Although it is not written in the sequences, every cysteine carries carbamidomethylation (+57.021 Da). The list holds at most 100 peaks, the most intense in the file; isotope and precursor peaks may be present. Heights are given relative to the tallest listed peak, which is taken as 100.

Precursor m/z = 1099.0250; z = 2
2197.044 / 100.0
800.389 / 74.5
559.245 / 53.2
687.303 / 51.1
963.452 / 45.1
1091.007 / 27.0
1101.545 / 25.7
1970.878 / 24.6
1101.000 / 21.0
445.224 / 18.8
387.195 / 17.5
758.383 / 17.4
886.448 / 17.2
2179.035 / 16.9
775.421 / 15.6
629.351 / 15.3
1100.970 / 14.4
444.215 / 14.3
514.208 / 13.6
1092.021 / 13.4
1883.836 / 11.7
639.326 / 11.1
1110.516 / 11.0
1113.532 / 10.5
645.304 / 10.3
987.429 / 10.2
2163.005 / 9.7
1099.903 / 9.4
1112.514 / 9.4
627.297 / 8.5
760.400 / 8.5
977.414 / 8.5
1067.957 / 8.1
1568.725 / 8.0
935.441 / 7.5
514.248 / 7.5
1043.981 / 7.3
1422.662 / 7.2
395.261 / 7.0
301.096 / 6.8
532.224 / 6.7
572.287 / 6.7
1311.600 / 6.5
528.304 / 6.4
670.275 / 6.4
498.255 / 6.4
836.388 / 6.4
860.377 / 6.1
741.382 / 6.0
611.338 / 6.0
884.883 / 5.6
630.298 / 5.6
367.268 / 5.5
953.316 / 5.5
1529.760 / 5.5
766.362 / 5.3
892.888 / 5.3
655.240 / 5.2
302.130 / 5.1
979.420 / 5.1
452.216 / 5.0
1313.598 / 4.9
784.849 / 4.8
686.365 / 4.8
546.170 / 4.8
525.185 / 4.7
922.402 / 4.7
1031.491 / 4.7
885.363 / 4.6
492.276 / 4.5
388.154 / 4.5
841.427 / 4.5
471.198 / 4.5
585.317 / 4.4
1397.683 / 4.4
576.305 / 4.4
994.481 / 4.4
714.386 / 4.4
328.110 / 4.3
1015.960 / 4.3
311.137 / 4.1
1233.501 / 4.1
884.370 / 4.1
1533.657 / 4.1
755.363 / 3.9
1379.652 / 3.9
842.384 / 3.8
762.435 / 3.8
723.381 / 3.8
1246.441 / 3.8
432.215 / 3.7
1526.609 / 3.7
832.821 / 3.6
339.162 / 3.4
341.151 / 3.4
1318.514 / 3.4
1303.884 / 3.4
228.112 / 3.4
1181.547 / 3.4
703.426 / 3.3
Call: LISVDTEQSNFYLQN[+0.9840]GPDR
Certainty: near certain
Theoretical neutral mass: 2196.0335 Da
Precursor error: +0.9 ppm
Backbone bonds with an ion: 14 of 18
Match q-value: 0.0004
Protein's organism: Mus musculus
Measured neutral mass: 2196.035 Da
Order taken from the database: S9-N10, P17-R19
Annotated peaks:
311.137 → internal FY
387.195 → y3
395.261 → b4-H2O
444.215 → y4
528.304 → b5
559.245 → y5
611.338 → b6-H2O
629.351 → b6
670.275 → y6-NH3
687.303 → y6
758.383 → b7
784.849 → y13²⁺
800.389 → y7
884.370 → y15-NH3²⁺
886.448 → b8
892.888 → y15²⁺
963.452 → y8
977.414 → y17-NH3²⁺
1110.516 → y9
1311.600 → y11
1379.652 → b12-H2O
1883.836 → y16
1970.878 → y17
2197.044 → precursor

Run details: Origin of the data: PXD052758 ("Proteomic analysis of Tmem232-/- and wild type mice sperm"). Taxonomy: Mus musculus. Experimental condition: material: sperm from caudal epididymis; time: 8 weeks old; multiplexed genotypes: Tmem232 knockout and wild type. Proteins were proteolysed with trypsin. The spectra were recorded on timsTOF Pro. Processing: isotope clusters collapsed and converted to charge 1; other peaks left as measured.